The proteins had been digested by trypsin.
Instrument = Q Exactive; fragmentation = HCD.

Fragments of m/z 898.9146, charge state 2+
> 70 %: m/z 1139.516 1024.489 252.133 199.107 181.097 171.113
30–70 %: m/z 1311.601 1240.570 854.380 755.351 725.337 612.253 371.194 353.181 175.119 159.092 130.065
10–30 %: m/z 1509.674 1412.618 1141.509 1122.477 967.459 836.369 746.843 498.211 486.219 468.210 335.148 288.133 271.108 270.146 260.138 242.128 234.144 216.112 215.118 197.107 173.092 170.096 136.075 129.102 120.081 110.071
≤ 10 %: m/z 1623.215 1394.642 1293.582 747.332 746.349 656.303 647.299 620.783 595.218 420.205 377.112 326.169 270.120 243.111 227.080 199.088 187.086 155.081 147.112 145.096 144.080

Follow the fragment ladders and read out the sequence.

With a charge of 2+, the precursor at m/z 898.9146 amounts to 1795.815 Da as a neutral molecule.

The y-ion series, read from the C-terminus, with a start of 19.018 (water plus a proton):
y1 175.119: +156.101 = R
y2 335.148: +160.029 = C(+57.02)
y3 498.211: +163.063 = Y
y4 612.253: +114.042 = N
y5 725.337: +113.084 = L/I
y6 854.380: +129.043 = E
y7 967.459: +113.079 = L/I
y8 1024.489: +57.030 = G
y9 1139.516: +115.027 = a gap consistent with D
y10 1240.570: +101.054 = T
y11 1311.601: +71.031 = A
Last y ion to MH+: 485.22 = a gap (residues unknown)

These singly charged ions give only part of the sequence: {485.22}AT{115.027}GLELNYC(cam)R. I and L are not distinguished.

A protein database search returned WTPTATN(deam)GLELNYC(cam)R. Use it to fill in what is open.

485.22 = WTPT (calculated 485.227)
115.027 = N(deam) (calculated 115.027)
Calculated mass 1795.820 Da; observed 1795.815 Da.

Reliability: very strong
Annotated peaks: 175.119: y(1), 335.148: y(2), 498.211: y(3), 612.253: y(4), 725.337: y(5), 854.380: y(6), 967.459: y(7), 1024.489: y(8), 1139.516: y(9), 1240.570: y(10), 620.783: y(10)++, 1311.601: y(11), 656.303: y(11)++, 755.351: y(13)++, 288.133: b(2), 836.369: y(6)-H2O, 1122.477: y(9)-NH3, 1293.582: y(11)-H2O, 647.299: y(11)-H2O++, 1394.642: y(12)-H2O, 746.349: y(13)-H2O++, 746.843: y(13)-NH3++, 270.120: b(2)-H2O, 260.138: a(2), 145.096: internal-TA-CO, 155.081: internal-TA-H2O, 171.113: internal-GL, 173.092: internal-TA, 181.097: internal-TP-H2O, 199.107: internal-TP, 252.133: internal-PTA-H2O, 270.146: internal-PTA, 371.194: internal-TPTA, 486.219: internal-PTATN(deam), 136.075: imm(Y), 159.092: imm(W)